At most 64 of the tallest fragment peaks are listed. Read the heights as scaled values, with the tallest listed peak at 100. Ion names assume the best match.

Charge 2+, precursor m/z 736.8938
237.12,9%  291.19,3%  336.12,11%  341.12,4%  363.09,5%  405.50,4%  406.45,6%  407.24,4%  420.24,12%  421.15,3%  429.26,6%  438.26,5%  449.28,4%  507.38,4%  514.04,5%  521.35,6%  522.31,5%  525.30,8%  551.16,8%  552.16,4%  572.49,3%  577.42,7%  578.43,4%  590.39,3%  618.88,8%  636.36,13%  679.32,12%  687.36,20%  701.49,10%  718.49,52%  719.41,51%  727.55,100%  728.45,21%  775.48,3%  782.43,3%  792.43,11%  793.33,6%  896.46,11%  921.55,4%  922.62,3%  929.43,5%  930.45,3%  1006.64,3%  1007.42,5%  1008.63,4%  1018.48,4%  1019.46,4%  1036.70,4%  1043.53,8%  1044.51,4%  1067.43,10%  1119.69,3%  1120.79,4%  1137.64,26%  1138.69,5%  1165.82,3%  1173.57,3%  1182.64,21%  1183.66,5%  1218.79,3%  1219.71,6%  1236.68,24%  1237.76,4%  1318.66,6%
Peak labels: {"y2 +K[Label:13C(6)15N(2)]K[Label:13C(6)15N(2)]": 291.19, "y3 +D": 406.45, "y4 +D": 521.35, "y6 +NF": 782.43, "y7 +N": 896.46, "y9 +LQ": 1137.64, "y10 +V": 1236.68, "y10++": 618.88, "y11++ +H": 687.36, "b2 +VH": 237.12, "b3 +V": 336.12, "b4 +L": 449.28, "b5 +Q": 577.42, "b9": 1067.43, "b10 +D": 1182.64, "b11 +K[Label:13C(6)15N(2)]": 1318.66, "y8-H2O": 1006.64, "y8-NH3": 1007.42, "y9-H2O": 1119.69, "y10-H2O": 1218.79, "y10-NH3": 1219.71, "precursor-H2O++": 727.55, "y9 M+1": 1138.69, "b10 M+1": 1183.66, "y10 M+1": 1237.76}
Ranking:
* VHVLQNNFDDK[Label:13C(6)15N(2)]K[Label:13C(6)15N(2)]	99%
Monoisotopic mass: 1471.7754 Da | Explained intensity: 49% | Backbone bonds with an ion: 10 of 11 | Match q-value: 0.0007 | Protein: Uncharacterized protein (NWMN_1497, A0A0H3K8F9) | Location: 48-59 | Protein's organism: Staphylococcus aureus | Measured neutral mass: 1471.773 Da

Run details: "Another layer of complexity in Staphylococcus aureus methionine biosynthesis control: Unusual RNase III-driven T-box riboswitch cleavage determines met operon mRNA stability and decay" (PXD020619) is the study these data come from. Origin (species): Staphylococcus aureus subsp. aureus str. Newman. Sample conditions: strain: Newman; material: cells; medium: chemically defined medium without methionine; treatment: methionine addition after methionine deprivation; dose: 10 mM methionine. Digestion protease: trypsin. Expect fragment mass errors of up to 0.5 m/z.